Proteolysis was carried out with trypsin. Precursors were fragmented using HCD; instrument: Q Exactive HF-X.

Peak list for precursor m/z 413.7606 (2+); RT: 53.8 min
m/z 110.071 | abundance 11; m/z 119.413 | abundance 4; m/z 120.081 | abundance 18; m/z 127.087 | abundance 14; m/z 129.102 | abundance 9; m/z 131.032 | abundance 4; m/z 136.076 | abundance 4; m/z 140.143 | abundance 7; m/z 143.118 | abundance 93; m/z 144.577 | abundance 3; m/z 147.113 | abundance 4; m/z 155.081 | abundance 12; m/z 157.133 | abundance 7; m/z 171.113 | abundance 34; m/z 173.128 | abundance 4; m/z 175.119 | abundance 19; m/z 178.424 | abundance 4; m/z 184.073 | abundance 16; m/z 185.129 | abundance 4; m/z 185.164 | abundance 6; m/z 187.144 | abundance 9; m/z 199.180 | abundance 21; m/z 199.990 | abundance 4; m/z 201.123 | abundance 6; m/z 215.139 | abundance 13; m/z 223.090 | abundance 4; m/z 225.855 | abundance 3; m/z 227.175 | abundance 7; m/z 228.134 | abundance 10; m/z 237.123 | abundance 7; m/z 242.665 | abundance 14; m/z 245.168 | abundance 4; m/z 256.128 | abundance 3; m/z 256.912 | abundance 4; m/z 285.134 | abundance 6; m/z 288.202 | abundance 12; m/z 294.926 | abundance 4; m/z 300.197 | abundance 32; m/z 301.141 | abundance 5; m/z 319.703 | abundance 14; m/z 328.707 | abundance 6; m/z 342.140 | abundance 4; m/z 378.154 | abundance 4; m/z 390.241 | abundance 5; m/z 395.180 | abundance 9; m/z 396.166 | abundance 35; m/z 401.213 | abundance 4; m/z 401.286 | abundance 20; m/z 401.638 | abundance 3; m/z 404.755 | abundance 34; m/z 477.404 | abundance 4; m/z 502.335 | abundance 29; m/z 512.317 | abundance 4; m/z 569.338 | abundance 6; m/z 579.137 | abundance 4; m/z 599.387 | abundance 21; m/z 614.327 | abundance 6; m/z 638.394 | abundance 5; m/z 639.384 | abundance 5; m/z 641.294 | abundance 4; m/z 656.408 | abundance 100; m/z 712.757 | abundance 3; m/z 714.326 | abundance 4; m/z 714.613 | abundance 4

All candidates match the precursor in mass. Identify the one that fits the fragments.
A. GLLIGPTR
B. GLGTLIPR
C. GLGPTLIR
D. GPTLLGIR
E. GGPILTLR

C - GLGPTLIR. Matching the b and y ions to the spectrum gives 4 for A, 7 for B, 10 for C, 4 for D and 3 for E.

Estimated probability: 99%
Assigned peaks: 127.09 = internal-GP-CO, 143.12 = a(2), 155.08 = internal-GP, 171.11 = b(2), 175.12 = y(1), 187.14 = internal-TL-CO, 199.18 = internal-LI-CO, 215.14 = internal-TL, 227.18 = internal-LI, 228.13 = b(3), 242.67 = y(4)-H2O^2, 256.13 = internal-GPT, 288.20 = y(2), 300.20 = y(5)^2, 319.70 = y(6)-H2O^2, 328.71 = y(6)^2, 401.29 = y(3), 404.76 = precursor-H2O^2, 502.34 = y(4), 599.39 = y(5), 638.39 = y(6)-H2O, 639.38 = y(6)-NH3, 656.41 = y(6)